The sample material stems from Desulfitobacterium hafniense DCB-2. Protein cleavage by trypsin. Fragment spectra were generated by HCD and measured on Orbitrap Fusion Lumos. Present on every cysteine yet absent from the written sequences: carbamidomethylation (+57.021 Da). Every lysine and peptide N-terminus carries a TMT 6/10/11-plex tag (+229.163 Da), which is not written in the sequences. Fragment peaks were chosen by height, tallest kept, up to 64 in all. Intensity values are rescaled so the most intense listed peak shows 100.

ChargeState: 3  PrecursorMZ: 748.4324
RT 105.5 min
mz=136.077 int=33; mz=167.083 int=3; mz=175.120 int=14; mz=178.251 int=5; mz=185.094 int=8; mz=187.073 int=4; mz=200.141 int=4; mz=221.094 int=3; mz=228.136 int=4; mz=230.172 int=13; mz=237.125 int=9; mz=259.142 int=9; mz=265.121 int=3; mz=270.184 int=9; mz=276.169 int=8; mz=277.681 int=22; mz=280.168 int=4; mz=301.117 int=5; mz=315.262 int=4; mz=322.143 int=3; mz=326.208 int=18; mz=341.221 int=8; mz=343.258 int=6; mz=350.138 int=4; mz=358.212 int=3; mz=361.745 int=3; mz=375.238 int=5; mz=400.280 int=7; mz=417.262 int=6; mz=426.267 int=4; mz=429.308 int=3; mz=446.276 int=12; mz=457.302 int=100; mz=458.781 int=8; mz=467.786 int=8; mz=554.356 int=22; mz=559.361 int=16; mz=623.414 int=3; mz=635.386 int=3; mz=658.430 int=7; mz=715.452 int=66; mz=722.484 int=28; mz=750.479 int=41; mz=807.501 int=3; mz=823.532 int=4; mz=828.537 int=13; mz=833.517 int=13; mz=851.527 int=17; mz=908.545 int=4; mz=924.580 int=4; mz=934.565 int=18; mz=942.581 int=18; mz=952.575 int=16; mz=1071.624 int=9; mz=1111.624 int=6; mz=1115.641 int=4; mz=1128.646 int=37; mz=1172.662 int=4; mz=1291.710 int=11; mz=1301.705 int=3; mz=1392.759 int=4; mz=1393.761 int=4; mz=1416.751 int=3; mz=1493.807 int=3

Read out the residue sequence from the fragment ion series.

The precursor, m/z 748.4324 with charge state 3+, has neutral mass 2242.275 Da.

y ions, from the C-terminus, starting at water plus a proton (19.018):
y1 175.120: +156.102 = R
y2 276.169: +101.049 = T
y3 375.238: +99.069 = V
y4 446.276: +71.038 = A
y5 559.361: +113.085 = L/I
y6 658.430: +99.069 = V
y7 715.452: +57.022 = G
y8 828.537: +113.085 = L/I
y9 942.581: +114.044 = N
y10 1071.624: +129.043 = E
y11 1128.646: +57.022 = G
y12 1291.710: +163.064 = Y
y13 1392.759: +101.049 = T
y14 1493.807: +101.048 = T
Gap from the last y ion to MH+: 749.48 = possibly K(+229.16) + Y, after taking off the terminal +229.16

The b ions, taken from the N-terminus, build up from a proton (1.007):
b1 343.258: +342.251 = L/I with the terminal +229.16
b2 400.280: +57.022 = G
b3 457.302: +57.022 = G
b4 554.356: +97.054 = P
b6 750.479: +196.123 = possibly P + V
b7 851.527: +101.048 = T
b8 952.575: +101.048 = T
b9 1115.641: +163.066 = Y
b10 1172.662: +57.021 = G
b11 1301.705: +129.043 = E

Sequence with mass gaps: LGGP{196.123}TTYGENLGVLAVTR. Mass does not tell L from I, so L stands for either.

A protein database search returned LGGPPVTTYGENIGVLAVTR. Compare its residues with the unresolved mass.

PV accounts for the 196.123 gap (calc. 196.121).
Total: 2242.252 Da calculated, 2242.275 Da from the precursor.

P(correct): 99%
Annotated peaks: b3 457.30, y7 715.45, b6 750.48, y11 1128.65, immonium Y 136.08, a6 722.48, b4 554.36, b8-H2O 934.57, y9 942.58, b7 851.53, y5 559.36, b8 952.58, y1 175.12, y8 828.54, whole tag 230.17, b7-H2O 833.52, y4 446.28, y12 1291.71, y10 1071.62, internal-IGV 270.18, internal-TY-CO 237.13, y2-NH3 259.14, y2 276.17, internal-GVLA 341.22, y6 658.43, b2 400.28, y11-NH3 1111.62, b1 343.26, y3 375.24, internal-GEN 301.12, a1 315.26, internal-NI-CO 200.14, a7 823.53, y13 13C 1393.76, y13 1392.76, b9 1115.64, internal-NI 228.14, internal-GE 187.07, b10 1172.66, a8 924.58, internal-YGE 350.14, y14 1493.81, internal-TY 265.12, internal-YG 221.09, y3-NH3 358.21, b11 1301.71, a3 429.31, internal-TYG 322.14